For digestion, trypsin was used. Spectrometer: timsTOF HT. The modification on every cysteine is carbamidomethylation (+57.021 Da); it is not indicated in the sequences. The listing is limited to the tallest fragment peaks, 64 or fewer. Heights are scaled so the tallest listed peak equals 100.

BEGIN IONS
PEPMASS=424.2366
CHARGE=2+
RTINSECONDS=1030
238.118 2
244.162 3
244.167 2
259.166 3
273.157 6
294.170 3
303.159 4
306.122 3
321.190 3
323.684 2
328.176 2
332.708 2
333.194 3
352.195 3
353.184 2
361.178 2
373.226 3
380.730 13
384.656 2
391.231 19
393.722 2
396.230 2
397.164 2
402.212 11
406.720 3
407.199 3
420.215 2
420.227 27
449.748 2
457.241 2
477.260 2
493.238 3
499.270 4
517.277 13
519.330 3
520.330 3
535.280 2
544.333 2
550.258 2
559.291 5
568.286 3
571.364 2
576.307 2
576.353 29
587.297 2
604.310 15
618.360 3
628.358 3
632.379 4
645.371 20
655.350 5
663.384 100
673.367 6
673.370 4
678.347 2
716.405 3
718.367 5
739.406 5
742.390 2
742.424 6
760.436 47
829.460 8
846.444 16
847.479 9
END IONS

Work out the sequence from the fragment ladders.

Precursor: m/z 424.2366; charge: 2+; neutral mass: 846.459 Da.

Start at 19.018 (water plus a proton) and follow the y series from the C-terminus:
y2 244.167: +225.149 = a gap, perhaps K + P
y3 391.231: +147.064 = F
y4 519.330: +128.099 = K
y5 576.353: +57.023 = G
y6 663.384: +87.031 = S
y7 760.436: +97.052 = P
How far from the last y ion to MH+? 87.03 = S

b ions in order from the N-terminus, measured from a proton (1.007):
b? 457.241: +456.234 = a gap that this step does not resolve
b? 604.310: +147.069 = F
From the last b ion to the whole peptide (MH+ - H2O): 225.15 = a gap, perhaps K + P

Putting the steps together: SPSGKF(225.149 Da). This is not a full sequence.

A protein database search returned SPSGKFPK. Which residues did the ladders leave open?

PK weighs 225.148, for the gap of 225.149.
The peptide's calculated mass is 846.460 Da.

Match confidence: 0.99
Ions assigned: y2 = 244.167 | y3 = 391.231 | y4 = 519.330 | y5 = 576.353 | y6 = 663.384 | y7 = 760.436 | b5 = 457.241 | b6 = 604.310 | y3-H2O = 373.226 | y6-H2O = 645.371 | y6-NH3^2+ = 323.684 | y7-H2O = 742.424 | int. SGK = 273.157 | int. GKF = 333.194 | int. SGKF = 420.227 | int. PSGKF = 517.277